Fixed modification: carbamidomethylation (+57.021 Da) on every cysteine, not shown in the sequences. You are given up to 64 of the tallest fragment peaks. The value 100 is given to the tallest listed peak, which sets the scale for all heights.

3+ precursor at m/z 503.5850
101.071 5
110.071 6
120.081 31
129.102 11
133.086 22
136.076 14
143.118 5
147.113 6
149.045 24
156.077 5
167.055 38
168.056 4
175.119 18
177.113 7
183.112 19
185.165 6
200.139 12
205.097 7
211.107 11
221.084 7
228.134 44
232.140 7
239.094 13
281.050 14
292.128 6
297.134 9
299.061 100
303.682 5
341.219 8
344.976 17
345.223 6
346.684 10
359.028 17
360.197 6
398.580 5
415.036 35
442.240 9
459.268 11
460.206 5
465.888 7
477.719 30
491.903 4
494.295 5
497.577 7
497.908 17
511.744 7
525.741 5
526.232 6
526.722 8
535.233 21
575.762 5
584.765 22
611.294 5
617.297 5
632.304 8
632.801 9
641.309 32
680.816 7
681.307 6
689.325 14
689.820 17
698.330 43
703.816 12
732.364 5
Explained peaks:
  175.119 y1 +R
  232.140 y2 +G
  345.223 y3 +I
  459.268 y4 +N
  732.364 y7 +GSE
  535.233 y10^2+ +D[Cation:Ca]LA
  584.765 y11^2+ +V
  641.309 y12^2+ +L
  698.330 y13^2+ +N
  465.888 y13^3+
  228.134 b2 +LN
  341.219 b3 +L
  442.240 y4-NH3
  526.232 y10-H2O^2+
  526.722 y10-NH3^2+
  575.762 y11-H2O^2+
  632.304 y12-H2O^2+
  632.801 y12-NH3^2+
  689.820 y13-NH3^2+
  211.107 b2-NH3
  200.139 a2
  497.577 p-H2O^3+
  497.908 p-NH3^3+
Candidate sequences: {"LNLVDLAGSENIGR and a calcium ion in place of two protons (+37.947 Da), position not fixed by the fragments": "90%"}
Taxon: Homo sapiens

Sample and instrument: The sample analysed here came from Homo sapiens. Recorded for this sample: strain: HEK293T; material: cell lysate; extract: anti-FLAG immunoprecipitate, 3×FLAG peptide eluate; time: 48 h after transfection. Enzymatic digestion was performed using trypsin. Peptides were fragmented with HCD and the spectra were recorded on Q Exactive HF.